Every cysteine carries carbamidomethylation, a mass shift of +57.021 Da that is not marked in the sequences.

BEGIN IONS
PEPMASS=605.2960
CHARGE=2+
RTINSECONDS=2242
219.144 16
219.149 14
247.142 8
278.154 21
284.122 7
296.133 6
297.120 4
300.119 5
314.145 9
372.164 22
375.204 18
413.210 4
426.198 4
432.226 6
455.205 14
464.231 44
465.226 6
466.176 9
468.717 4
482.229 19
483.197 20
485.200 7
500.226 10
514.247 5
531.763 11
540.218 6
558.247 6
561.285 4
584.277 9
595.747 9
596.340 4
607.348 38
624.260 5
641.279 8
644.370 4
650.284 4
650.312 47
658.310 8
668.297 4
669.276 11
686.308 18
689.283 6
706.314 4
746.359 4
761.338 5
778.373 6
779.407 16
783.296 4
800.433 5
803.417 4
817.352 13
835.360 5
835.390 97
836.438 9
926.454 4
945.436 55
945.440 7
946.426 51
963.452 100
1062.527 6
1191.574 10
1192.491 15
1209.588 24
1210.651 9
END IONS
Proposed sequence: FVQGQWWMK (prob. 0.99)
Molecular formula: C59H80N14O12S
Intensity explained: 57%
Cleavages seen: 7 of 8
Protein match: TonB-dependent receptor (CCNA_00028, A0A0H3C5S7)
Taxon: Caulobacter vibrioides
Peptide ends: one end was not made by the enzyme
Identified fragments:
ion	m/z
y(7)	963.452
y(6)	835.390
y(7)-NH3	946.426
y(4)	650.312
y(3)	464.231
parent	1209.588
internal GQW	372.164
y(2)	278.154
y(7)++	482.229
b(3)	375.204
a(2)	219.149
y(8)++	531.763
internal QGQW	500.226
internal QGQ	314.145
b(2)	247.142
internal GQWW	558.247
y(5)	778.373
y(8)	1062.527
b(4)	432.226
y(5)-NH3	761.338
b(6)	746.359

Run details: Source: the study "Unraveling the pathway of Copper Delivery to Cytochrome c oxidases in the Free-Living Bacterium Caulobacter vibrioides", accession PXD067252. organism=Caulobacter vibrioides NA1000. The peptides result from digestion with trypsin. The measurements were made on timsTOF Pro.